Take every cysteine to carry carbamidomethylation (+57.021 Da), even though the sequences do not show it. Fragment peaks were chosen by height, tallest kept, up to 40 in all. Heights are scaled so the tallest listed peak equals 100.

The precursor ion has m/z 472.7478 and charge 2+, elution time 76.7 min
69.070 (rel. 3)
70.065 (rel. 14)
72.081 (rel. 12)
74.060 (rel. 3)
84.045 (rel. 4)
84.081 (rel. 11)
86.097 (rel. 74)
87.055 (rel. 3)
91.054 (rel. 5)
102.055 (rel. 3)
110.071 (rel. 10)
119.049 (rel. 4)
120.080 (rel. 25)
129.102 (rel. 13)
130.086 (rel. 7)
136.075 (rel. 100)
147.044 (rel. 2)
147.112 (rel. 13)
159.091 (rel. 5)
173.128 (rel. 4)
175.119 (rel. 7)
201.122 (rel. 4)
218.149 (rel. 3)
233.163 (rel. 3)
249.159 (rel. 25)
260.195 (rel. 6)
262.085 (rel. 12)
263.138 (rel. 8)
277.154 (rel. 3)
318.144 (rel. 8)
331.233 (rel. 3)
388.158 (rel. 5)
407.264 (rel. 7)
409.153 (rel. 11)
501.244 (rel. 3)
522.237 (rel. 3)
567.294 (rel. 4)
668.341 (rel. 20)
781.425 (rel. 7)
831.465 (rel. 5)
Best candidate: YLTCFLK (almost certain)
Modifications: only the fixed ones
Precursor error: -2.8 ppm
Explained intensity: 75%
Backbone bonds with an ion: 6 of 6
Neutral mass: 943.481 Da
Peak assignments: 74.060 [immonium T] | 84.081 [immonium K-NH3] | 86.097 [immonium L/I] | 120.080 [immonium F] | 129.102 [y1-H2O] | 130.086 [y1-NH3] | 136.075 [immonium Y] | 147.112 [y1] | 249.159 [a2] | 260.195 [y2] | 262.085 [TC internal] | 277.154 [b2] | 407.264 [y3] | 409.153 [TCF internal] | 522.237 [LTCF internal] | 567.294 [y4] | 668.341 [y5] | 781.425 [y6]

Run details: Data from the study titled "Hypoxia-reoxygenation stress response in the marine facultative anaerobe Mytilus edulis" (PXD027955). Species of origin: Mytilus edulis. Recorded for this sample: material: digestive gland mitochondria; extract: phosphoprotein enrichment; treatment: hypoxia-reoxygenation (10 min anoxia, 15 min reoxygenation). Digestion was done with trypsin. Acquisition instrument: Q Exactive.